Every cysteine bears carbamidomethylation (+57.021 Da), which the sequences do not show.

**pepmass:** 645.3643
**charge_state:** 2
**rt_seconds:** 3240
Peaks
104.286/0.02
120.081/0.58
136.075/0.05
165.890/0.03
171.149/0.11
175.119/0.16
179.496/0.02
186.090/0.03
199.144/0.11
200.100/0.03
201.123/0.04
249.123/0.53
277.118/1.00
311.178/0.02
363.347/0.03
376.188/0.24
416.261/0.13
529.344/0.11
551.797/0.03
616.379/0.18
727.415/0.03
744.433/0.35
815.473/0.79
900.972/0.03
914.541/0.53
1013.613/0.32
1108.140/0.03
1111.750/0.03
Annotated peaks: y1 175.119; y4 416.261; y5 529.344; y6 616.379; y7 744.433; y8 815.473; y9 914.541; y10 1013.613; b2 277.118; b3 376.188; y7-17 727.415; a2 249.123; internal VV-28 171.149; internal VV 199.144; internal SL 201.123; imm(F) 120.081
Peptide call: FEVVAQSLGALR
Reliability: very high, 99%
Mods: none
Formula: C58H96N16O17
Theoretical neutral mass: 1288.7139 Da
Error: +0.1 ppm
Intensity explained: 94%
Protein's organism: Bacillus amyloliquefaciens
Neutral mass: 1288.714 Da

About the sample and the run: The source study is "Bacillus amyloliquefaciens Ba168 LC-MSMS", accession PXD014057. The sample was taken from Bacillus amyloliquefaciens. Conditions of this sample: strain: Ba168 (CGMCC 6462); material: culture supernatant proteins; medium: inorganic nitrogen medium (glucose, ammonium sulfate); time: 72 h; extract: ammonium sulfate precipitate, tryptic digest. Digestion of the proteins employed trypsin. Acquired on Q Exactive.